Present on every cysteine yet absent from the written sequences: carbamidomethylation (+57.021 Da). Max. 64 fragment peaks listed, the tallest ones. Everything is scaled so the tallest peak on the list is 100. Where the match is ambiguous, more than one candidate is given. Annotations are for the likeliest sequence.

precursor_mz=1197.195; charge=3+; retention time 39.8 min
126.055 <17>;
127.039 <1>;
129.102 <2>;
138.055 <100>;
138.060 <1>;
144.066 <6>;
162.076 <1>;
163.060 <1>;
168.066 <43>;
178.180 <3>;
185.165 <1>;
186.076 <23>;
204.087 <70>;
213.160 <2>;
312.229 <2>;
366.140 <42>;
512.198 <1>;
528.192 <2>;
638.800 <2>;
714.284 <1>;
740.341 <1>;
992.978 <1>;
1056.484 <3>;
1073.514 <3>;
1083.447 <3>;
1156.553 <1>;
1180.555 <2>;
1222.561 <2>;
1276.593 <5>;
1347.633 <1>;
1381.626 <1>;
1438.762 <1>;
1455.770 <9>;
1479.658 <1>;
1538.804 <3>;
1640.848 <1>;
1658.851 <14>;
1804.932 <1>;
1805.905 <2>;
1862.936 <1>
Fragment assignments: y10 at 1073.514 | b2 +VL at 213.160 | b3 +V at 312.229 | y1-18 at 129.102 | y10-17 at 1056.484 | a2 at 185.165 | oxonium HexNAc fragment at 138.055 | oxonium HexNAc fragment at 144.066 | oxonium HexNAc-2H2O at 168.066 | oxonium HexNAc-H2O at 186.076 | oxonium HexNAc at 204.087 | oxonium HexHexNAc at 366.140 | oxonium HexHexNAcFuc at 512.198 | oxonium Hex2HexNAc at 528.192 | Y0 at 1455.770 | Y1 at 1658.851 | Y1+Fuc at 1804.932
Suggested sequence: VLVAPPSEEANTTK carrying about 2134 Da of N-glycan of unsettled composition
Confidence: very likely
Precursor neutral mass: 3588.563 Da

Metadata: Sample conditions: organism: Mus musculus; material: brain; treatment: sialidase. Proteins were cut into peptides with trypsin. Precursors were fragmented using HCD; instrument: Orbitrap Fusion Lumos.